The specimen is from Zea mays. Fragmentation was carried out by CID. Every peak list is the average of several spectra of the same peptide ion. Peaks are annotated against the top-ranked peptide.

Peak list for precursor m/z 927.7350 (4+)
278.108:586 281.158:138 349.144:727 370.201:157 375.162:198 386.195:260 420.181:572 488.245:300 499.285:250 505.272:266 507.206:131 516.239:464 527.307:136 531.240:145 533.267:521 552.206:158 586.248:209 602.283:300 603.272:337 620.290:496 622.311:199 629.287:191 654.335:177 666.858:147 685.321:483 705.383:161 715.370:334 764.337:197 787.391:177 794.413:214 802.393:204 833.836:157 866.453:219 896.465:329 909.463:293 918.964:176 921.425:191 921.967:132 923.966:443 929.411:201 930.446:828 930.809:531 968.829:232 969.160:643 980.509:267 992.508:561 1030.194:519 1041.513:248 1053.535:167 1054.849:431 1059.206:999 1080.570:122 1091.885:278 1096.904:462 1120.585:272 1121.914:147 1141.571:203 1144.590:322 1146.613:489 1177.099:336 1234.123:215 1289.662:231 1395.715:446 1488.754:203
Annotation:
278.108  b2
349.144  b3
370.201  internal NAAL
386.195  internal SLAN
420.181  b4
505.272  a5
516.239  b5-NH3
533.267  b5
602.283  b6-H2O
603.272  b6-NH3
620.290  b6
715.370  b7-H2O
787.391  b8-NH3
909.463  y7
930.809  y25+++
968.829  y26+++
969.160  y26+++ iso1
980.509  y8
992.508  y27+++
1030.194  y28+++
1053.535  b20++
1059.206  y29+++
1096.904  y30+++
1120.585  y31+++
1141.571  b22-H2O++
1289.662  y23++
1395.715  y25++
Possible identities:
1. YNAALSLANPDLIASLHLNNHGDTLVASYYHLVK - 0.90
Formula: C168H259N45O50
Calculated mass: 3706.9107 Da
Explained intensity: 55%
Residues whose order the peaks leave open: Y1-N2, P10-D11, L12-N20, H21-V26, S28-K34